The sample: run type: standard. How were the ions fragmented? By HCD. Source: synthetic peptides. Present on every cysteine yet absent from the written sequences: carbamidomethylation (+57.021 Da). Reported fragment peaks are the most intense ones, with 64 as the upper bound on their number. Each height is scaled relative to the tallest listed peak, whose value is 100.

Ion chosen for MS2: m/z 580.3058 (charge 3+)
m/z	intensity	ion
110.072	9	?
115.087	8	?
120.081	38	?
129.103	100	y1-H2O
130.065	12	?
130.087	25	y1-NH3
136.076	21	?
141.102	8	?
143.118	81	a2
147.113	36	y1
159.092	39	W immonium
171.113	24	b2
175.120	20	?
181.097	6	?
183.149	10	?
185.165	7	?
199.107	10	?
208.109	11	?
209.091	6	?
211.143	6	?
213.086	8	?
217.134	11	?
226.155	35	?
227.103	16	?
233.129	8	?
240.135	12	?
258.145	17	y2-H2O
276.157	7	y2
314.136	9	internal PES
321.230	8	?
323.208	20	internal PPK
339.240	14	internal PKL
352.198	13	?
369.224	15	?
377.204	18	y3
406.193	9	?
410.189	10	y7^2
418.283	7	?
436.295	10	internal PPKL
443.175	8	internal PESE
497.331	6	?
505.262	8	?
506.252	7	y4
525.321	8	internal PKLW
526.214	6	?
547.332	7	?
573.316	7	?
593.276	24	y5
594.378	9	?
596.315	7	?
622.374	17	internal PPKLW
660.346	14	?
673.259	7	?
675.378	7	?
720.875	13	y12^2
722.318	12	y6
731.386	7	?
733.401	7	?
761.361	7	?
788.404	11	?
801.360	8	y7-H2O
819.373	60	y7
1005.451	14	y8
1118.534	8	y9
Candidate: GLQPPKLWPESETEK (confident)
PTMs: none | Calculated mass: 1737.8938 Da | Order not shown by the fragments: G1-L2, P4-K6